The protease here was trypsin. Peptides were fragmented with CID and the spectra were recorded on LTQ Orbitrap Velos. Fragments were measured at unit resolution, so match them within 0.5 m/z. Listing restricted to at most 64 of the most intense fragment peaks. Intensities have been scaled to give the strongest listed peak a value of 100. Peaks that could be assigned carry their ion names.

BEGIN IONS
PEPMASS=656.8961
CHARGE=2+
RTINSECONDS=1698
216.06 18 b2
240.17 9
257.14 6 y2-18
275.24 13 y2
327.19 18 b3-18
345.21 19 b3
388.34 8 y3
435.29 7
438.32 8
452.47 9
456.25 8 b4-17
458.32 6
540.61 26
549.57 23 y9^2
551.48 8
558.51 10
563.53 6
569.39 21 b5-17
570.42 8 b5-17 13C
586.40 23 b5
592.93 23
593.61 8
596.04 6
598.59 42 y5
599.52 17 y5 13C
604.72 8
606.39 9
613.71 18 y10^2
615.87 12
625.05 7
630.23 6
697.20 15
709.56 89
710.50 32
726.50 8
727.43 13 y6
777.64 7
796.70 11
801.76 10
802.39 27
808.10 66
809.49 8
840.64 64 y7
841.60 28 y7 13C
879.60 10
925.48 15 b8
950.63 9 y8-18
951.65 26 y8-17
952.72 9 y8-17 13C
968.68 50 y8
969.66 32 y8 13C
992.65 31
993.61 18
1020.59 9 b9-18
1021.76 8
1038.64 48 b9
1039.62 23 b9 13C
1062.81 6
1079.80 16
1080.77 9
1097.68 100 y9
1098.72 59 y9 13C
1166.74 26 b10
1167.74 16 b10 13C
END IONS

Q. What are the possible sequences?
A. SKEQLT(fo)PLIKK (90%)

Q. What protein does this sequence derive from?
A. Apolipoprotein A-II (APOA2, P02652), residues 68 to 78.